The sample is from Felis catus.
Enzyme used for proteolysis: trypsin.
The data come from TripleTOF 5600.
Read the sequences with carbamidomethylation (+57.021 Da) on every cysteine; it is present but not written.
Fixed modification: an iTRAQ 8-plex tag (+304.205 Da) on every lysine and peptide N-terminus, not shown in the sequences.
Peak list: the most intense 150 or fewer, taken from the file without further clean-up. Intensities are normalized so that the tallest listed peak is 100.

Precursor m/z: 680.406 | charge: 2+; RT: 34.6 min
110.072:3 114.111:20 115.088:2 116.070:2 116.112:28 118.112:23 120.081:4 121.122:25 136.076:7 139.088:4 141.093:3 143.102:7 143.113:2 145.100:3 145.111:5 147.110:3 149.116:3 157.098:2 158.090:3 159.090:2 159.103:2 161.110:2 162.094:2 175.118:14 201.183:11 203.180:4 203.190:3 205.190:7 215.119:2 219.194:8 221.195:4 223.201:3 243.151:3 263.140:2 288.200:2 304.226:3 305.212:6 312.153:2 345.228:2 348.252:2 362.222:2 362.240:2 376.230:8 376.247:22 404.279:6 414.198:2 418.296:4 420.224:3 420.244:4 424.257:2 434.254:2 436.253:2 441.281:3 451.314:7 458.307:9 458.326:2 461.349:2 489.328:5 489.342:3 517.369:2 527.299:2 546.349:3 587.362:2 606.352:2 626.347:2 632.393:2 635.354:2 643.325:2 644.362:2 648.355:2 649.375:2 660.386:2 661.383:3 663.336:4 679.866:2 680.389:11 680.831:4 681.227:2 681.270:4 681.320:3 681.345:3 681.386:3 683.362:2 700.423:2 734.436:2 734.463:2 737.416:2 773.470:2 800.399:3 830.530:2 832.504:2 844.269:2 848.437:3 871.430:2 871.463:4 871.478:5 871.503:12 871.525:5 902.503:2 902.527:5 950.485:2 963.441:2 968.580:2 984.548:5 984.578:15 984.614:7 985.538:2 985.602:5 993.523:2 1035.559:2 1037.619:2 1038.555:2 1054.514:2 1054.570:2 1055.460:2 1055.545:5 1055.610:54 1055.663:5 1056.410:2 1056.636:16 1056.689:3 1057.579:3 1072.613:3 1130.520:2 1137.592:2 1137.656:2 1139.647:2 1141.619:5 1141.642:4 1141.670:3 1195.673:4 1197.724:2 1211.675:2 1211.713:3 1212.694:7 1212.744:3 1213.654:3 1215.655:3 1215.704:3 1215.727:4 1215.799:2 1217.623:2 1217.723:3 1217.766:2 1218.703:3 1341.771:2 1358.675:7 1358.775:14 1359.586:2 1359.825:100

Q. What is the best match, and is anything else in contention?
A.
- AIGNIELGIR | good

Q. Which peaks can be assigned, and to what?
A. reporter ion = 114.111; reporter ion = 116.112; reporter ion = 118.112; reporter ion = 121.122; y1-NH3 = 158.090; y1 = 175.118; y2 = 288.200; tag ion = 305.212; y3 = 345.228; a1 = 348.252; b1 = 376.247; GNIE internal = 414.198; y8++ = 436.253; y4-NH3 = 441.281; y4 = 458.307; b2 = 489.328; b3 = 546.349; y5 = 587.362; b4 = 660.386; y6 = 700.423; b5 = 773.470; y8 = 871.503; b6 = 902.527; y9 = 984.578; b8-NH3 = 1055.610; b8 = 1072.613; p = 1359.825

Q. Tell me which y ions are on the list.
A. y1, y2, y3, y4, y5, y6, y8 and y9.

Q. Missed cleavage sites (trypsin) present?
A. Missed cleavages: none.

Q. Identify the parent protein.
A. Microtubule associated protein 1B (MAP1B, A0ABI7Y8G7), residues 55 to 64.